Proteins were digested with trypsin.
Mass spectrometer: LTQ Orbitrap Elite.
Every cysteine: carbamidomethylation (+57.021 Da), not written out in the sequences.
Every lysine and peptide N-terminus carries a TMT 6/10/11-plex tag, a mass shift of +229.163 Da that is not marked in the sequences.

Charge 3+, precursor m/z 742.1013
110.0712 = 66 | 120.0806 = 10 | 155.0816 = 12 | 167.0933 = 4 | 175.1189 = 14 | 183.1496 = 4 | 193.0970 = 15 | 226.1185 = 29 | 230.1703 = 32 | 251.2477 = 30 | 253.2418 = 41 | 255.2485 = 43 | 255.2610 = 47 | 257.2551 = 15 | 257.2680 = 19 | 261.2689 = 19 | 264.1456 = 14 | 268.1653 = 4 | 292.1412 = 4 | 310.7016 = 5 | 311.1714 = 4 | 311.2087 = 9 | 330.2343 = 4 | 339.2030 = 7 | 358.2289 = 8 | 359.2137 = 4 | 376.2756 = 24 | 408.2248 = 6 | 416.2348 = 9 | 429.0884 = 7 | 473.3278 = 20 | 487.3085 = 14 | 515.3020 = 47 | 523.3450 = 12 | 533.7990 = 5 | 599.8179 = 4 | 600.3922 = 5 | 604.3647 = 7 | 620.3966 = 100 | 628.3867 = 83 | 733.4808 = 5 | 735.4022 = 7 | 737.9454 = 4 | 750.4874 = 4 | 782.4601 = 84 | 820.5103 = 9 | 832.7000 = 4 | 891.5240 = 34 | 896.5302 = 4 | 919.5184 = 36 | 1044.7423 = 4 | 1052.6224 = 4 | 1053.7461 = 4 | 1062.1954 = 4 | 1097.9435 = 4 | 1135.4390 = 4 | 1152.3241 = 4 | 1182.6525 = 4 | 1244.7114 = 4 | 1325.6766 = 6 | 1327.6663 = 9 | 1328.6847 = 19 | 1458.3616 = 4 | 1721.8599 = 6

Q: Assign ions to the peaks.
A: 620.3966 = y3+; 782.4601 = b6+; 628.3867 = b4+; 110.0712 = H immonium; 515.3020 = b3+; 919.5184 = b7+; 891.5240 = a7+; 230.1703 = tag ion; 226.1185 = int PGA; 376.2756 = y1+; 487.3085 = a3+; 523.3450 = y2+; 155.0816 = int PG; 120.0806 = F immonium; 820.5103 = y5+; 416.2348 = b2+; 339.2030 = int PGAI; 733.4808 = y4+; 310.7016 = y3++; 600.3922 = a4+; 533.7990 = b8++; 359.2137 = b1+; 268.1653 = int LPG; 292.1412 = int PGH

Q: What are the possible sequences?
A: EGVLPGHFPGAISIPFK [almost certain, 99%]

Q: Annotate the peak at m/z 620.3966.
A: Peak at m/z 620.3966, assigned y3+: the last 3 residues (PFK), charge 1+.